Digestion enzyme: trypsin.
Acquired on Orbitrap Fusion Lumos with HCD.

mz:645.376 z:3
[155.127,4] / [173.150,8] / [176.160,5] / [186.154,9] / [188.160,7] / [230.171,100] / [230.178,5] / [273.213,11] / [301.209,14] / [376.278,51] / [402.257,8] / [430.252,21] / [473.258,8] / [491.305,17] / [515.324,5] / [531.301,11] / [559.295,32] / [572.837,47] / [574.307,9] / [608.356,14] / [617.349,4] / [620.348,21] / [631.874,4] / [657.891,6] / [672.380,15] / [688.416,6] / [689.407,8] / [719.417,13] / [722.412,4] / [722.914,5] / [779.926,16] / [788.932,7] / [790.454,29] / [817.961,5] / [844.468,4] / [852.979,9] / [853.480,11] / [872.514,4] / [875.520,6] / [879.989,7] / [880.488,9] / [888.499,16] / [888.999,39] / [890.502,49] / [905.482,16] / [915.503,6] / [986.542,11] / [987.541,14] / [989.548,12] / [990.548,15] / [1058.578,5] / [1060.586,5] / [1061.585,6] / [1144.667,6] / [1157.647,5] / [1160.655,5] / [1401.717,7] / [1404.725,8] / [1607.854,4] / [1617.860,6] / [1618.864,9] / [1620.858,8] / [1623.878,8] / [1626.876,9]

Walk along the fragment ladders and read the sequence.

In neutral form, the 3+ precursor at m/z 645.376 has a mass of 1933.106 Da.

y series read C-terminus first; origin at water plus a proton (19.018):
y1 376.278: +357.260 = K(+229.16)
y2 491.305: +115.027 = D
y3 620.348: +129.043 = E
y4 719.417: +99.069 = V
y5 790.454: +71.037 = A
y6 905.482: +115.028 = D
Subtracting the last y ion from MH+: 1028.63 = residues left unassigned

Series: b; read from: N-terminus; start: a proton (1.007):
b1 301.209: +300.202 = A with the terminal +229.16
b2 430.252: +129.043 = E
b3 559.295: +129.043 = E
b4 672.380: +113.085 = L/I
b6 1144.667: +472.287 = a gap, perhaps D + K(+229.16)

Between the cleavages of b 672.380 and y 905.482, by the precursor mass: 357.26 = K(+229.16)

The spectrum matches [TMT6plex]-AEELK[TMT6plex]DAVEDK[TMT6plex], whose calculated mass is 1933.098 Da. These steps cannot tell L from I.

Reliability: 99%
What each peak is:
whole tag: 230.17
y1: 376.28
b6(2+): 572.84
b3: 559.30
y5: 790.45
b2: 430.25
y3: 620.35
y2: 491.31
y6: 905.48
b10(2+): 779.93
b4: 672.38
b7(2+): 608.36
b1: 301.21
y4: 719.42
a3: 531.30
a1: 273.21
a2: 402.26
b6: 1144.67
b8(2+): 657.89
y8(2+): 688.42
b9(2+) iso1: 722.91
b5(2+): 515.32
b9(2+): 722.41
y7(2+): 631.87